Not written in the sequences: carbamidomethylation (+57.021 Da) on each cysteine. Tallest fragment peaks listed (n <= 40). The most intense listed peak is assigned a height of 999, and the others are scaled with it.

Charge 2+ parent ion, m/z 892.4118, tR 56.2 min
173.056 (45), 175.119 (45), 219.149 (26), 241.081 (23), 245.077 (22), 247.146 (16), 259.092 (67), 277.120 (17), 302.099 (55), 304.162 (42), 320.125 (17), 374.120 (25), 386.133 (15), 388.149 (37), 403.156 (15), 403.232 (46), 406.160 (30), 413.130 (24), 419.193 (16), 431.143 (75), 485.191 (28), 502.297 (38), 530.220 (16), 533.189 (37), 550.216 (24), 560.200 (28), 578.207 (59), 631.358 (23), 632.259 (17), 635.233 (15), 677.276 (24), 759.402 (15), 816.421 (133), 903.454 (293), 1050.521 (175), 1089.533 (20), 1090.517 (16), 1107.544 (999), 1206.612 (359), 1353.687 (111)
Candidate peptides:
1) GDEEFVGFSGQEVVER, 99%
Formula: C77H114N20O29 | Calculated monoisotopic mass: 1782.8061 Da | Precursor error: +1.7 ppm | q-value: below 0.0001 | Precursor neutral mass: 1782.809 Da | Residues the ladder does not order: G1-D2, Q11-E12
Peak assignments: 173.056 (b2), 175.119 (y1), 219.149 (internal FV-CO), 241.081 (internal EE-H2O), 245.077 (internal DE), 247.146 (internal FV), 259.092 (internal EE), 277.120 (internal EF), 302.099 (b3), 304.162 (y2), 374.120 (internal DEE), 388.149 (internal EEF-H2O), 403.232 (y3), 406.160 (internal EEF), 413.130 (b4-H2O), 431.143 (b4), 502.297 (y4), 550.216 (a5), 560.200 (b5-H2O), 578.207 (b5), 677.276 (b6), 759.402 (y6), 816.421 (y7), 903.454 (y8), 1050.521 (y9), 1089.533 (y10-H2O), 1090.517 (y10-NH3), 1107.544 (y10), 1206.612 (y11), 1353.687 (y12)

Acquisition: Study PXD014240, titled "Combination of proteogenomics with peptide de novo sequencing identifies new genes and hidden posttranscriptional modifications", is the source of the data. The sample was obtained from Sordaria macrospora. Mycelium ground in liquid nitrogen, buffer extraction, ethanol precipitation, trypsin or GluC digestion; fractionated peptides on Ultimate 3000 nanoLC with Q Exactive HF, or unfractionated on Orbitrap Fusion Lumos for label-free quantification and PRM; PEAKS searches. The sample: strain: R19027 (wild type); genotype: wild type; genome: PRJNA391581; material: mycelium; time: 7 days; medium: BMM liquid medium; method: trypsin digestion, pH 8. The peptides come from proteins digested with trypsin.